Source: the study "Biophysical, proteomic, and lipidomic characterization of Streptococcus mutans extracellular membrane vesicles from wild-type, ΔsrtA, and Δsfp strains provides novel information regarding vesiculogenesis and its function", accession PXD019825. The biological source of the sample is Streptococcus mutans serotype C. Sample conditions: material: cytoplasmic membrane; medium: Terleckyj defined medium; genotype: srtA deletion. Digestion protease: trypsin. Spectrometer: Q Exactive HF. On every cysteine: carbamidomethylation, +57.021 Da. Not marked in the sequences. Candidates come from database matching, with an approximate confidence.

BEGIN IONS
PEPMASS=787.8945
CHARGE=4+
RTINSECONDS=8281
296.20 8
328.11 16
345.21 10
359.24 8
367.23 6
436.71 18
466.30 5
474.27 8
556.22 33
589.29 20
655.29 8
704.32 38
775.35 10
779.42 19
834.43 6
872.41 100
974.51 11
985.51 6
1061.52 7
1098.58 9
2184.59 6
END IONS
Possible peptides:
* LGIPVVAMVDTNADPDDIDVIIPAN(deam)DDAIR [0.90]
Calculated monoisotopic mass: 3147.5646 Da
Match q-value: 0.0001
Protein's organism: Streptococcus mutans
Fragment matches: 359.24 -> y3, 474.27 -> y4, 589.29 -> y5, 704.32 -> y6, 775.35 -> y7, 872.41 -> y8, 436.71 -> y8 2+, 1098.58 -> y10, 296.20 -> int. PVV, 328.11 -> int. DPD, 367.23 -> int. GIPV, 556.22 -> int. PDDID, 655.29 -> int. PDDIDV